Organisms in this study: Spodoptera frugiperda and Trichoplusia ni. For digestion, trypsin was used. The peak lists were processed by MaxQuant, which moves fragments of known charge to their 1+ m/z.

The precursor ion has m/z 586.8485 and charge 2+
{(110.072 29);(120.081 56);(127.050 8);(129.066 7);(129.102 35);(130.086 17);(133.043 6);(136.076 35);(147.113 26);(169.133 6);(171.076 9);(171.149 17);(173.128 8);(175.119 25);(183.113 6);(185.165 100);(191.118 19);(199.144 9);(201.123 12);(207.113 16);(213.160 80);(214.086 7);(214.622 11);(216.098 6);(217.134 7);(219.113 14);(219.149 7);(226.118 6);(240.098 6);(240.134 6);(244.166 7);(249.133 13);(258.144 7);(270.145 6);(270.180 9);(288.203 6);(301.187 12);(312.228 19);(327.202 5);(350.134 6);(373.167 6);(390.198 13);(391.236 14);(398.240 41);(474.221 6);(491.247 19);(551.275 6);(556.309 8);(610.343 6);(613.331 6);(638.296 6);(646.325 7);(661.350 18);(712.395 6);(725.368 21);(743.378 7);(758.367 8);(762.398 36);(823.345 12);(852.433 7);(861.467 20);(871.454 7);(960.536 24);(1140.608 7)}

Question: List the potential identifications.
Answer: VIVVTGLTNEK (confidence 0.99)

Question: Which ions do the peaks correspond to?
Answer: 129.102: y1-H2O, 130.086: y1-NH3, 147.113: y1, 185.165: a2, 213.160: b2, 258.144: y2-H2O, 312.228: b3, 373.167: y3-NH3, 390.198: y3, 474.221: y4-NH3, 491.247: y4, 661.350: y6, 762.398: y7, 861.467: y8, 960.536: y9

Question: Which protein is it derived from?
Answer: T-cell immunomodulatory protein (LOC118267005, A0A9R0EI96, Spodoptera frugiperda), residues 422 to 432.

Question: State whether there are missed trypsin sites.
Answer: The peptide contains none.

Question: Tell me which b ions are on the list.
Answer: b2 and b3.